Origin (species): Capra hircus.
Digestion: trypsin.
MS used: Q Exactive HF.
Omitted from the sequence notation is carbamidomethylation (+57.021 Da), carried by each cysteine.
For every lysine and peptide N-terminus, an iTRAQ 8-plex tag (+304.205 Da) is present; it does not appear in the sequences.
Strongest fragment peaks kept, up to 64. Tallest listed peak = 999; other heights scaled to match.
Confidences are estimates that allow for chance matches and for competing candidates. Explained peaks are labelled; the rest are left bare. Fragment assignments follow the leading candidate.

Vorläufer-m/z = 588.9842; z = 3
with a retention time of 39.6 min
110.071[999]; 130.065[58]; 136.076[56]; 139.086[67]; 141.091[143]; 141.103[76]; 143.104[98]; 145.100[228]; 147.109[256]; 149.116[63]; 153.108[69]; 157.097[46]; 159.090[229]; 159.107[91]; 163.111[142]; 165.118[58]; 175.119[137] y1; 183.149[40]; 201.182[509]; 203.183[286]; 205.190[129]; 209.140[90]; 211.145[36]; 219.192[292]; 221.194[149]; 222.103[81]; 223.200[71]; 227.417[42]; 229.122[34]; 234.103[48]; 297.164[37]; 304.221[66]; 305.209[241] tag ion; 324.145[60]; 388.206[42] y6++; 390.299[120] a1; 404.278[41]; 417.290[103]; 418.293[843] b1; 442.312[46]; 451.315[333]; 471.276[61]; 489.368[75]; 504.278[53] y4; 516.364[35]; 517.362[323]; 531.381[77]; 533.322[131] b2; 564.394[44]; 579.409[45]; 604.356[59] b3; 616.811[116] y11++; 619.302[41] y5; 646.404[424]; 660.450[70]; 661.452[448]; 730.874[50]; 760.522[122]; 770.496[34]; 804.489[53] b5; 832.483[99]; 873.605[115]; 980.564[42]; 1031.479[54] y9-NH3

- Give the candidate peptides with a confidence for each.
  LDALSADRDELSR
Est. probability: 99%

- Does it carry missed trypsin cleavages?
  Yes, 1; the enzyme did not cut after R8.

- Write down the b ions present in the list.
  b1, b2, b3 and b5.